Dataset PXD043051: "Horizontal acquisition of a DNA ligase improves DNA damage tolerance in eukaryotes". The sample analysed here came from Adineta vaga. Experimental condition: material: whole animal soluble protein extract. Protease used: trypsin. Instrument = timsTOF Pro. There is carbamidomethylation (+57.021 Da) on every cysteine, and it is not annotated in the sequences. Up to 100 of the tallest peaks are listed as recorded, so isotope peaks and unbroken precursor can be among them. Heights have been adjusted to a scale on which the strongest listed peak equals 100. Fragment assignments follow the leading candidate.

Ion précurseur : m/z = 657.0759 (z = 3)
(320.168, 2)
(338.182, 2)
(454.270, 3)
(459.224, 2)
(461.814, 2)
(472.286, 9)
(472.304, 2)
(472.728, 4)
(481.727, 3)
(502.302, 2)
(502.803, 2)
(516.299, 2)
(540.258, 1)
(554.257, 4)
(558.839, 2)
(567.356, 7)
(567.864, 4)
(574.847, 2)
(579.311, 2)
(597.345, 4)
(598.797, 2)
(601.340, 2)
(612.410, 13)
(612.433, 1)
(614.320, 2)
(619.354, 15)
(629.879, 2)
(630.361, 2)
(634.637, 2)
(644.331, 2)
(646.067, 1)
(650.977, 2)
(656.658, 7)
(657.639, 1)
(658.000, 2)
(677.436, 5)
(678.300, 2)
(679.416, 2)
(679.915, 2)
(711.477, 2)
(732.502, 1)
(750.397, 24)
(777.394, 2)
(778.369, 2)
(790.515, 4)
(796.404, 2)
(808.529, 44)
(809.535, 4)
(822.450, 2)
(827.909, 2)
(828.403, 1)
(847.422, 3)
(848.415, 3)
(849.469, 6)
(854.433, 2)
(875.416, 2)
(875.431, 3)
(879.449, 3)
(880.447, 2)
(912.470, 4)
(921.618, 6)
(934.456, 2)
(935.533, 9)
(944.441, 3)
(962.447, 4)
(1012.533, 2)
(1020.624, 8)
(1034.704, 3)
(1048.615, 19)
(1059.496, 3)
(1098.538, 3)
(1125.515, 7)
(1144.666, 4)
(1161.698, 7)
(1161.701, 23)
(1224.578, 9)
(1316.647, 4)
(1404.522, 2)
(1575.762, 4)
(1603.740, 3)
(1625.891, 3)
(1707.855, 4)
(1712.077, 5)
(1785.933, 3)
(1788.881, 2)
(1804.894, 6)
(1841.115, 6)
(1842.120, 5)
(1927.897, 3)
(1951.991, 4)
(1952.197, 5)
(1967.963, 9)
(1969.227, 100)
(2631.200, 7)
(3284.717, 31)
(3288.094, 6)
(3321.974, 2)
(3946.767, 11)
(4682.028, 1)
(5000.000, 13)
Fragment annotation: y_6 612.410, y_7 +V 711.477, y_8 +P 808.529, y_9 +L 921.618, y_10 +L 1034.704, y_16 1712.077, y_17 +E 1841.115, b_5 597.345, b_7 +PQ 822.450, b_8 +L 935.533, b_9 +L 1048.615, b_10 +L 1161.698, b_11++ +P 629.879, b_12++ +V 679.416, b_9-NH3++ 516.299, b_10-NH3 1144.666, a_9 1020.624, precursor 1969.227, int(PKPQLL) 677.436, b_12++ 13C 679.915, y_8 13C 809.535, y_17 13C 1842.120
Proposed peptide: KENPKPQLLLPVPLVGVK
Reliability: 99%
Alternative assignments: -
Modified residues: none
Precursor mass error: -3.9 ppm
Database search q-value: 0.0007
Order taken from the database: N3-K5, P6-Q7, P13-K18
Probable second peptide in the scan: YPLNFETHGIPNYFQK (3+, m/z 656.66): y_6 796.404, b_9 1059.496, y_14 1707.855, y_15 1804.894